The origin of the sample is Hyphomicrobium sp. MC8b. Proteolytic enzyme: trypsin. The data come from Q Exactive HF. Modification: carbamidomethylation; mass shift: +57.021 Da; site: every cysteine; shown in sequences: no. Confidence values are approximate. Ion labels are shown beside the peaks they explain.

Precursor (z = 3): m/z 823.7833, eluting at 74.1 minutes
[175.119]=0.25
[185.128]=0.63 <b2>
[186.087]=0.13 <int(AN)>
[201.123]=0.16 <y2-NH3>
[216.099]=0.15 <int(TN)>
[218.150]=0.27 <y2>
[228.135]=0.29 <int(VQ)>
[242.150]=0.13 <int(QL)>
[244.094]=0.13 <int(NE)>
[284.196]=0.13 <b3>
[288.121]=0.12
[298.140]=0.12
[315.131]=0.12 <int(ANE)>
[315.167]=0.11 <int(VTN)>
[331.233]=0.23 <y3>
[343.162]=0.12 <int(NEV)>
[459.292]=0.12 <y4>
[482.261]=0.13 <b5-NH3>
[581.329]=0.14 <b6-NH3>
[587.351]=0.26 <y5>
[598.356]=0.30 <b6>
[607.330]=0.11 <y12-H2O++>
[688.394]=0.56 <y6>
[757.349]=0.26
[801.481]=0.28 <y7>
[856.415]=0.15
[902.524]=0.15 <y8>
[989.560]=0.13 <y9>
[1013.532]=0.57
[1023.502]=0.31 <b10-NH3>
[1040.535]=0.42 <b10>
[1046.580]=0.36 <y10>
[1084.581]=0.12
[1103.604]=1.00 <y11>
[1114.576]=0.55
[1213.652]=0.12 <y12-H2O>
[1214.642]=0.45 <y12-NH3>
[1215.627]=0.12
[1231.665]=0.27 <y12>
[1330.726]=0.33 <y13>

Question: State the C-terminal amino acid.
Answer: K = lysine.

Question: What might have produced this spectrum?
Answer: {"ALVTNVQANEVVQGGSTLTQQLAK": "99%"}

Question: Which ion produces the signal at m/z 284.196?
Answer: m/z 284.196 represents b3, namely the first 3 residues (ALV), charge 1+.